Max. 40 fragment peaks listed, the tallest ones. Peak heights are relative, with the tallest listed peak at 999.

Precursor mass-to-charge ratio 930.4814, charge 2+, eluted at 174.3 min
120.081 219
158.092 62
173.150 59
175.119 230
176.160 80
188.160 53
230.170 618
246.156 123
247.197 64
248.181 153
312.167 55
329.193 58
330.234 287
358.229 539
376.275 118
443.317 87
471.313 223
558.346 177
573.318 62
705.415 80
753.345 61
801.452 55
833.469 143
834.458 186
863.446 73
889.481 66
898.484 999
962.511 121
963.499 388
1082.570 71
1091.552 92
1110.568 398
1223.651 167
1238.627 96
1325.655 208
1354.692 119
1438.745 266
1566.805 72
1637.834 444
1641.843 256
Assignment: (+229.16)-QLSFEEFIMLM(+15.99)AR
How sure: probable
Could also be: (+229.16)-QLSFEEFIM(+15.99)LMAR [unlikely]
The doubt is over which residue is modified.
Molecular formula: C81[13C]4H135N18[15N]O23S2
Precursor error: -2.2 ppm
Share of listed intensity explained: 79%
Bonds covered: 11 of 12
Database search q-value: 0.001
From protein: Protein S100-A9 (S100A9, P06702)
Protein positions: 73-85
Order taken from the database: L10-M11
Fragment assignments for the leading candidate: 120.081 immonium F, 158.092 y1-NH3, 175.119 y1, 230.170 cleaved tag, 246.156 y2, 329.193 y3-CH4SO, 330.234 a1, 358.229 b1, 443.317 a2, 471.313 b2, 558.346 b3, 573.318 y5-CH4SO, 705.415 b4, 833.469 y7-CH4SO, 834.458 b5, 898.484 precursor-CH4SO²⁺, 962.511 y8-CH4SO, 963.499 b6, 1082.570 a7, 1091.552 y9-CH4SO, 1110.568 b7, 1223.651 b8, 1238.627 y10-CH4SO, 1325.655 y11-CH4SO, 1354.692 b9, 1438.745 y12-CH4SO

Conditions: The sample derives from Homo sapiens. Proteogenomic study of lung adenocarcinoma in never-smokers lacking EGFR and ALK alterations, integrating genome, transcriptome and TMT-based proteome and phosphoproteome of tumors and adjacent normal tissue. Tumors were classified into proliferation, immune, angiogenesis and metabolism subgroups with distinct outcomes. Each run is one high-pH fraction of a TMT 10-plex set mixing several patients' samples. Digestion enzyme: trypsin. Tandem mass spectra were obtained on Q Exactive by means of HCD fragmentation.